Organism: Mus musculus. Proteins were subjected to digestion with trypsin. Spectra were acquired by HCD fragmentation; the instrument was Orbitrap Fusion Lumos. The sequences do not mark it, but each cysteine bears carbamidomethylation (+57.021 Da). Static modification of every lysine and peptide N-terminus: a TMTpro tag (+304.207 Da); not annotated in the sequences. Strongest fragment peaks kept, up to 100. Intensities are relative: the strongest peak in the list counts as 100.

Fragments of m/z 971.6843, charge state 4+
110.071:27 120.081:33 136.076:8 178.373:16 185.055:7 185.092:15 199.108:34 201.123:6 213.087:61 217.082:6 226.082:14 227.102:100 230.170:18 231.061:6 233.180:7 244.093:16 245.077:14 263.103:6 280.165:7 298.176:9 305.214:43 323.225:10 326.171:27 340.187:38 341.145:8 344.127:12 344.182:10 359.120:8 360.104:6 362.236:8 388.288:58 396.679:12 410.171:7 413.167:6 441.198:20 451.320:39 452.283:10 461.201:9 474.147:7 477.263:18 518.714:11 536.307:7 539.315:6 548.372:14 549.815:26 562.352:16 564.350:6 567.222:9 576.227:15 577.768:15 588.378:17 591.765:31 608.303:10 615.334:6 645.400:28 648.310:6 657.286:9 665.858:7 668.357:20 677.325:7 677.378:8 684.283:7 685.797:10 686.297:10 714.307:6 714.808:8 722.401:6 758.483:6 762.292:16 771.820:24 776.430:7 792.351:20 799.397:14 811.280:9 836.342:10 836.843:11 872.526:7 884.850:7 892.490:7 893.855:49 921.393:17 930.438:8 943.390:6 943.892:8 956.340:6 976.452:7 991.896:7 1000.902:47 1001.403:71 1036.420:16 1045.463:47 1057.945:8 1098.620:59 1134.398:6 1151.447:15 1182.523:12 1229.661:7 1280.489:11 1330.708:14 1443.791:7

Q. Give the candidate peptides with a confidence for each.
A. GDMS(ph)DEDDENEFFDAPEIITMPENLGHK (99%)

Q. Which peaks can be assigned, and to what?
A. 110.071 (Imm-H), 120.081 (Imm-F), 305.214 (cleaved tag), 340.187 (PEI internal), 341.145 (PEN internal), 359.120 (DEN internal), 360.104 (DED internal), 362.236 (b1), 410.171 (FFD internal), 413.167 (DAPE internal), 451.320 (y1), 474.147 (DDEN internal), 477.263 (b2), 549.815 (y7²⁺), 588.378 (y2), 608.303 (b3), 615.334 (y8²⁺), 645.400 (y3), 648.310 (PENLGH internal), 665.858 (y9²⁺), 677.325 (b4-H3PO4), 722.401 (y10²⁺), 758.483 (y4), 792.351 (b5-H3PO4), 872.526 (y5), 921.393 (b6-H3PO4), 1036.420 (b7-H3PO4), 1098.620 (y7), 1134.398 (b7), 1151.447 (b8-H3PO4), 1229.661 (y8), 1280.489 (b9-H3PO4), 1330.708 (y9), 1443.791 (y10)

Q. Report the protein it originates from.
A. Oxysterol-binding protein 1 (Osbp, Q3B7Z2), residues 346 to 373.